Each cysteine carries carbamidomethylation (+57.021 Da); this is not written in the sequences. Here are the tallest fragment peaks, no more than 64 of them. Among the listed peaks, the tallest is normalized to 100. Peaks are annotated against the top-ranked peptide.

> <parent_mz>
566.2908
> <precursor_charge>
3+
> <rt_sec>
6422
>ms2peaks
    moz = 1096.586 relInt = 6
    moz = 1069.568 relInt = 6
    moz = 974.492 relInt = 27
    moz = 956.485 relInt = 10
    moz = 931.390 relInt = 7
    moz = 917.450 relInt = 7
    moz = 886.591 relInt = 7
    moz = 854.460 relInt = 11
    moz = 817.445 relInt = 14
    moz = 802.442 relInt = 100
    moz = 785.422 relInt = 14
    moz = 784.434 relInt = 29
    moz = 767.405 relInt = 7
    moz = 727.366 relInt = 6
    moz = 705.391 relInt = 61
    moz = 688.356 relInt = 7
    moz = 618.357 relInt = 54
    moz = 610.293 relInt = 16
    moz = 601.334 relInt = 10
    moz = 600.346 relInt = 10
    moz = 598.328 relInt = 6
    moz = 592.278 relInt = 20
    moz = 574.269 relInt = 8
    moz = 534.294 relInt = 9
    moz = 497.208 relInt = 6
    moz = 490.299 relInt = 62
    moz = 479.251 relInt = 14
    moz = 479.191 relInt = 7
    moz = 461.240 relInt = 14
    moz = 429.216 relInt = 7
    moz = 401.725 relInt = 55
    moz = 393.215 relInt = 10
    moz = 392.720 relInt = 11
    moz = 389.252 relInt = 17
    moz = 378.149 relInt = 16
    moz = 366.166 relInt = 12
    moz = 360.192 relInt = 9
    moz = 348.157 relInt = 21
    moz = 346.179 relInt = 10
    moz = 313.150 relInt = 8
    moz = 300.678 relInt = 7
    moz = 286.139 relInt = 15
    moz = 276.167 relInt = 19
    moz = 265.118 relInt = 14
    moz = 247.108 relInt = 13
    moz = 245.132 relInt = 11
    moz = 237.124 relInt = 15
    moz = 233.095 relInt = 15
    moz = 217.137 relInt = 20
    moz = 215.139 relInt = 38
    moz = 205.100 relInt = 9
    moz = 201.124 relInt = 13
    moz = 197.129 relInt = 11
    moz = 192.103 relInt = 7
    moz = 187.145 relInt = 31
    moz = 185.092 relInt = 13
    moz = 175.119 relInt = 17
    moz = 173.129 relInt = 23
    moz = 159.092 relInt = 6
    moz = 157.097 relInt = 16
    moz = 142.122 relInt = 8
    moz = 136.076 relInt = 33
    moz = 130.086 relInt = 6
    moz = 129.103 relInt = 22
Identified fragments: 175.119: y1, 276.167: y2, 389.252: y3, 490.299: y4, 618.357: y5, 705.391: y6, 802.442: y7, 401.725: y7 2+, 974.492: y9, 215.139: b2, 479.251: b4, 610.293: b5, 600.346: y5-H2O, 601.334: y5-NH3, 300.678: y5-H2O 2+, 784.434: y7-H2O, 785.422: y7-NH3, 392.720: y7-H2O 2+, 393.215: y7-NH3 2+, 956.485: y9-H2O, 1069.568: y10-H2O, 197.129: b2-H2O, 360.192: b3-H2O, 461.240: b4-H2O, 592.278: b5-H2O, 187.145: a2, 157.097: internal PS-CO, 185.092: internal PS, 205.100: internal TM-CO, 217.137: internal MI-CO, 233.095: internal TM, 237.124: internal TY-CO, 245.132: internal MI, 247.108: internal TY-H2O, 265.118: internal TY, 286.139: internal IGD, 313.150: internal PSQ, 346.179: internal TMI, 348.157: internal TYT-H2O, 366.166: internal TYT, 497.208: internal TYTM, 136.076: imm. Y
Putative peptide: ITYTMIGDPSQTITR (prob. 0.99)
Elemental formula: C73H121N19O25S
Explained intensity: 81%
Bond coverage: 11 of 14
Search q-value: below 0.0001
Protein's organism: Staphylococcus aureus
Precursor neutral mass: 1695.851 Da
Order not fixed by the main ion series: I1-T2, Y3-T4, G7-D8

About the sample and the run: In terms of species, the sample is from Staphylococcus aureus. Sample details: material: cytoplasmic proteins; method: label-free nanoLC-MS/MS. Enzyme used for proteolysis: trypsin.